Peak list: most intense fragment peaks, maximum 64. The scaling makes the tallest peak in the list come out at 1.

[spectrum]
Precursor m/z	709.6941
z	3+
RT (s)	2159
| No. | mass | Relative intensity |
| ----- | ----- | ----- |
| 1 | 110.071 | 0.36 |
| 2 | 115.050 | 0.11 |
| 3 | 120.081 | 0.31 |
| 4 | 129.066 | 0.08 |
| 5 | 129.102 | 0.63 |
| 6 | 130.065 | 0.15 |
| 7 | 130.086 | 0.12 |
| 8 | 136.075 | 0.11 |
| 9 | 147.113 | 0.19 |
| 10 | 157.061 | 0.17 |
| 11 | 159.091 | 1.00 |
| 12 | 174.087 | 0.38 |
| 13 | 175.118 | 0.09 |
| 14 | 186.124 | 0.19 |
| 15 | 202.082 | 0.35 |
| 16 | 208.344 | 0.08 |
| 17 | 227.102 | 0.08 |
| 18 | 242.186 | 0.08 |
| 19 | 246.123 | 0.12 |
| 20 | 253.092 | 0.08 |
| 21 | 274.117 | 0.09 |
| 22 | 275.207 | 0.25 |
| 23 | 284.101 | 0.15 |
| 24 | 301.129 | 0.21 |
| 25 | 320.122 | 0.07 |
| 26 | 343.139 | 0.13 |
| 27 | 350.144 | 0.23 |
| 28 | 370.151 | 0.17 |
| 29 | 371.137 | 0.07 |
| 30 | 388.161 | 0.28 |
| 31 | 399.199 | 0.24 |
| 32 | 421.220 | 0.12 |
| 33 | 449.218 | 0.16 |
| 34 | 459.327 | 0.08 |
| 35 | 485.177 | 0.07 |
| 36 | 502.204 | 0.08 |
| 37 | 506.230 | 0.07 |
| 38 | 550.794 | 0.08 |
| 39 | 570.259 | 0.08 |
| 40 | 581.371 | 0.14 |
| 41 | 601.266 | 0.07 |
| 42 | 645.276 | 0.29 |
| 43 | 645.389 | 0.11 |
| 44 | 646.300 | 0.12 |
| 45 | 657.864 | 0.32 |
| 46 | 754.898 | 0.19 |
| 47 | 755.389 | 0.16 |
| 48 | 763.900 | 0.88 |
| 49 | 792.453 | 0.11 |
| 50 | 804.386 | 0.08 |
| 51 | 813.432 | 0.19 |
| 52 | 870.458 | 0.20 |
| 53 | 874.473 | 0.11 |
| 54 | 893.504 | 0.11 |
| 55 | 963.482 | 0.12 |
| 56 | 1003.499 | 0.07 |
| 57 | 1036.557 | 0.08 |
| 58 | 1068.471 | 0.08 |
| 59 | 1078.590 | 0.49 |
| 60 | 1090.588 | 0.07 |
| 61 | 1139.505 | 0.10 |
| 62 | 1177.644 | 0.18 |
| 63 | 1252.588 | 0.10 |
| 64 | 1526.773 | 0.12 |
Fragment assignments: y1 147.113, y2 275.207, y4 459.327, y7 792.453, y8 893.504, y10 1078.590, y11 1177.644, y12^2 657.864, y14 1526.773, y14^2 763.900, y15^2 813.432, y16^2 870.458, y17^2 963.482, b2 202.082, b3 388.161, b4 502.204, b5 601.266, y1-H2O 129.102, y1-NH3 130.086, y14-H2O^2 754.898, y14-NH3^2 755.389, b3-H2O 370.151, b3-NH3 371.137, b4-NH3 485.177, a2 174.087, internal-LK 242.186, internal-SW-CO 246.123, internal-DH 253.092, internal-SW 274.117, internal-WN 301.129, internal-PDH 350.144, internal-PDHVG 506.230, imm(H) 110.071, imm(F) 120.081, imm(W) 159.091
Suggested sequence: NSWNVPDHVGQTGFEALKK [0.99]
PTMs: none
Formula: C95H143N27O29
Calculated monoisotopic mass: 2126.0545 Da
Cleavages seen: 12 of 18
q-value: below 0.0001
Observed mass: 2126.060 Da

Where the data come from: Digestion: trypsin. Instrument: Q Exactive (fragmentation by HCD).